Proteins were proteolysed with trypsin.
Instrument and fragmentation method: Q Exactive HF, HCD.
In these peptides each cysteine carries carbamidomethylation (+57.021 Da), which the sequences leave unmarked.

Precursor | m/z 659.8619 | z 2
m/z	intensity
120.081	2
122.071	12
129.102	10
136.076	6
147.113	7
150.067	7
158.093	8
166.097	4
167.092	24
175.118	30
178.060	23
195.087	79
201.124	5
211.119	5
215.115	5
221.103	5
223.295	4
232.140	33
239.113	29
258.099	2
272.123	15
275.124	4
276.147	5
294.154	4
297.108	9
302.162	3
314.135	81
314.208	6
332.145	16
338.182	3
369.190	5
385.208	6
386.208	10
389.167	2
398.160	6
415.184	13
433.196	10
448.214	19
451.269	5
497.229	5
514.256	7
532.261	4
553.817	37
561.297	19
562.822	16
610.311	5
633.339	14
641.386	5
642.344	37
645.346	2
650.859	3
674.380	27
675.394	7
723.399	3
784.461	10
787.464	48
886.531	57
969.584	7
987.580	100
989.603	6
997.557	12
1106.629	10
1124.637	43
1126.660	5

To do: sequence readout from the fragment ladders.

Precursor m/z 659.8619 at 2+ works out to 1317.709 Da neutral mass.

y series, reading in from the C-terminus, initial value water plus a proton (19.018):
y1 175.118: +156.100 = R
y2 232.140: +57.022 = G
y4 448.214: +216.074 = a gap (could be D + T, or E + S, in either order)
y5 561.297: +113.083 = L/I
y6 674.380: +113.083 = L/I
y7 787.464: +113.084 = L/I
y8 886.531: +99.067 = V
y9 987.580: +101.049 = T
y10 1124.637: +137.057 = H
Subtract the last y ion from the whole peptide (MH+): 194.08 = a gap (could be G + H, in either order)

With a proton (1.007) as the starting point, the b ladder from the N-terminus reads:
b2 195.087: +194.080 = a gap (could be G + H, in either order)
b3 332.145: +137.058 = H
b4 433.196: +101.051 = T
b5 532.261: +99.065 = V
b6 645.346: +113.085 = L/I

That gives <gap 194.080>HTVLLL<gap 216.074>GR; these steps do not settle the rest. I and L are not distinguished.

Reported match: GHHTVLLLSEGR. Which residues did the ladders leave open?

- GH: calculated 194.080, observed 194.080
- SE: calculated 216.075, observed 216.074
Peptide mass: 1317.715 Da (calculated).

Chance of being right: 99%
Peak labels: y1-NH3 = 158.093 | a2 = 167.092 | y1 = 175.118 | b2 = 195.087 | internal TV = 201.124 | internal HT-CO = 211.119 | y2-NH3 = 215.115 | internal HT-H2O = 221.103 | y2 = 232.140 | internal HT = 239.113 | internal HH = 275.124 | b3-H2O = 314.135 | internal TVL = 314.208 | b3 = 332.145 | internal HTV = 338.182 | b4-H2O = 415.184 | b4 = 433.196 | y4 = 448.214 | b5-H2O = 514.256 | b5 = 532.261 | y10-H2O 2+ = 553.817 | y5 = 561.297 | y10 2+ = 562.822 | b6 = 645.346 | parent-H2O 2+ = 650.859 | y6 = 674.380 | y7 = 787.464 | y8 = 886.531 | y9 = 987.580 | y10-H2O = 1106.629 | y10 = 1124.637